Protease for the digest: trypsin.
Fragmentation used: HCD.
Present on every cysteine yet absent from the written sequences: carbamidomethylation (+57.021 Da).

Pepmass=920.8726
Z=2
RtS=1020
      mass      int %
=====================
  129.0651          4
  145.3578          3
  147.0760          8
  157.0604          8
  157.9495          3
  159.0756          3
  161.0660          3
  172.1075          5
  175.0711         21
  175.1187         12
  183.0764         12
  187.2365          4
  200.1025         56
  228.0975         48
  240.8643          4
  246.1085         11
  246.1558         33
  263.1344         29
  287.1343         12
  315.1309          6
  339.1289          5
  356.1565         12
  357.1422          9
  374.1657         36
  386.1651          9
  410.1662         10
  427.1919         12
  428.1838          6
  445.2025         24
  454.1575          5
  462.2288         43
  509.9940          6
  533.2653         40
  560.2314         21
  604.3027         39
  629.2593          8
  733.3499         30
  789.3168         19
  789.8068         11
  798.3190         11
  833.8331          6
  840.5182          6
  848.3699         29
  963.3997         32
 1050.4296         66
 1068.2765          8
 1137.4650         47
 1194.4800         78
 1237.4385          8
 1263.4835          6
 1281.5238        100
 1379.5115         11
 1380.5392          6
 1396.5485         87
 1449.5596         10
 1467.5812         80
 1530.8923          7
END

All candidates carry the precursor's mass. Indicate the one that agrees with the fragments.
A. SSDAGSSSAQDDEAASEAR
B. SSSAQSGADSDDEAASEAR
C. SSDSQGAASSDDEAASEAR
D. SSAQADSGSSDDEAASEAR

Option: D; peptide: SSAQADSGSSDDEAASEAR. For the b and y ions, the match counts are 12 for A, 14 for B, 14 for C and 23 for D.

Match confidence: near certain, 99%
Assignments:
175.1187,y1 +R
246.1558,y2 +A
462.2288,y4 +SE
533.2653,y5 +A
604.3027,y6 +A
733.3499,y7 +E
848.3699,y8 +D
963.3997,y9 +D
1050.4296,y10 +S
1137.4650,y11 +S
1194.4800,y12 +G
1281.5238,y13 +S
1396.5485,y14 +D
1467.5812,y15 +A
798.3190,y16(2+) +Q
833.8331,y17(2+) +A
175.0711,b2 +SS
246.1085,b3 +A
374.1657,b4 +Q
445.2025,b5 +A
560.2314,b6 +D
1237.4385,b13
1379.5115,b15 +AA
1449.5596,y15-18
789.3168,y16-18(2+)
789.8068,y16-17(2+)
157.0604,b2-18
228.0975,b3-18
356.1565,b4-18
357.1422,b4-17
427.1919,b5-18
629.2593,b7-18
147.0760,a2
159.0756,int(SA)
172.1075,int(AQ-28)
200.1025,int(AQ)
287.1343,int(SAQ)
315.1309,int(QAD)
386.1651,int(AQAD)